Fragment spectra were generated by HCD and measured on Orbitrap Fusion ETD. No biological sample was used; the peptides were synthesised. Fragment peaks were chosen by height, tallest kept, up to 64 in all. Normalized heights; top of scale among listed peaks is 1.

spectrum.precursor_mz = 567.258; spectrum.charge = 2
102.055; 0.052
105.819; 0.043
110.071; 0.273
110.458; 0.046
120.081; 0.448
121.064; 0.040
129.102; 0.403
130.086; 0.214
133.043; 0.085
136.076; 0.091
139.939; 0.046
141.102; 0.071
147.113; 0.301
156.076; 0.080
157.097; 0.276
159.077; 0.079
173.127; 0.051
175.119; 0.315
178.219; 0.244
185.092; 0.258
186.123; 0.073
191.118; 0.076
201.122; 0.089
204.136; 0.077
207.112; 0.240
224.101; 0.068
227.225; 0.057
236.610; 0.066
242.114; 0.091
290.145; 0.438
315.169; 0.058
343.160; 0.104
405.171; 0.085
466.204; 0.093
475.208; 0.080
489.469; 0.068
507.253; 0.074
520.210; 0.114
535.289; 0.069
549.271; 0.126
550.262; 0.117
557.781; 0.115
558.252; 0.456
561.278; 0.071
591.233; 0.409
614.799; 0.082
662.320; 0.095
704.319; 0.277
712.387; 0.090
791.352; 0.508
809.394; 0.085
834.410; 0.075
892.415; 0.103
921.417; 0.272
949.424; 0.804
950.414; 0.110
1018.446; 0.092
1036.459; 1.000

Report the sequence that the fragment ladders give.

The neutral mass of the precursor (m/z 567.258, 2+) is 1132.501 Da.

Beginning at water plus a proton (19.018), read the y ions from the C-terminus:
y1 175.119: +156.101 = R
y2 290.145: +115.026 = D
y3 405.171: +115.026 = D
y4 520.210: +115.039 = D
y5 591.233: +71.023 = A
y6 704.319: +113.086 = L/I
y7 791.352: +87.033 = S
y8 892.415: +101.063 = T
y9 949.424: +57.009 = G
y10 1036.459: +87.035 = S
The last y ion falls 97.05 short of MH+, which corresponds to P

With a proton (1.007) as the starting point, the b ladder from the N-terminus reads:
b2 185.092: +184.085 = tentatively P + S, order unknown
b3 242.114: +57.022 = G
b4 343.160: +101.046 = T

Peptide matched to the spectrum: PSGTSLADDDR, computed mass 1132.500 Da. These steps cannot tell L from I.

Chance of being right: 99%
Peaks accounted for:
1036.459: y10+
949.424: y9+
791.352: y7+
558.252: parent-H2O++
290.145: y2+
591.233: y5+
175.119: y1+
704.319: y6+
157.097: a2+
185.092: b2+
520.210: y4+
950.414: y9+ isotope
343.160: b4+
892.415: y8+
466.204: y9-H2O++
1018.446: y10-H2O+
242.114: b3+
201.122: int. SL
405.171: y3+
475.208: y9++
159.077: int. GT
224.101: b3-H2O+
315.169: a4+
173.127: int. SL-CO